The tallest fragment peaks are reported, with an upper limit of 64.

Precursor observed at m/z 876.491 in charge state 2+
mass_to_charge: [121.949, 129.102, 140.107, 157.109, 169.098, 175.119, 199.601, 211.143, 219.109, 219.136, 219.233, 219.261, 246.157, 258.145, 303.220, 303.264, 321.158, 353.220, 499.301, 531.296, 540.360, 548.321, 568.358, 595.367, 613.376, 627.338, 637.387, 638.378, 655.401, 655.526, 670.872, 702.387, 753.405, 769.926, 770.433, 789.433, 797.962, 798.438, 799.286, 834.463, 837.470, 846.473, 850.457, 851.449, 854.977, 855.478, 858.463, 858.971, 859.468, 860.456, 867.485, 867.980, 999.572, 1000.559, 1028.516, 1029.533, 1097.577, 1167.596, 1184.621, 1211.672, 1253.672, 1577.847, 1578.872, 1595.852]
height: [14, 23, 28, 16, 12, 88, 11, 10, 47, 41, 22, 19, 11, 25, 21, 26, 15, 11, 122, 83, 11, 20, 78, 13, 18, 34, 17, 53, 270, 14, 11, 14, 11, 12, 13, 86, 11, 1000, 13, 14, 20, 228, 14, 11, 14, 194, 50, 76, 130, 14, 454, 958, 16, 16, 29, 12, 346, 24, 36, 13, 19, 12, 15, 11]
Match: LLGQRPGPYDRPIGGR, high, 90%
Calculated monoisotopic mass: 1750.9591 Da
From protein: Heterogeneous nuclear ribonucleoprotein H3 (HNRNPH3, P31942)
Fragment annotation: 175.119 = y1+, 499.301 = y5+, 655.401 = y6+, 770.433 = y7+, 1184.621 = y11+, 568.358 = b5+, 1097.577 = b10+, 1253.672 = b11+, 627.338 = b11++, 1577.847 = b15+, 789.433 = b15++, 157.109 = y1-H2O+, 638.378 = y6-NH3+, 753.405 = y7-NH3+, 1167.596 = y11-NH3+, 540.360 = a5+, 867.485 = precursor-H2O++, 867.980 = precursor-NH3++, 211.143 = int. PI

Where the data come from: Organism: Homo sapiens. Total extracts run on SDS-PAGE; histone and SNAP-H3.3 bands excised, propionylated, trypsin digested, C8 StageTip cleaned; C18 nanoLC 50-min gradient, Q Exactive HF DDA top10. Experimental condition: strain: U2OS; material: cells (histone gel bands from total extract). For digestion, trypsin was used. For these measurements the instrument was Q Exactive HF and fragmentation was done by HCD.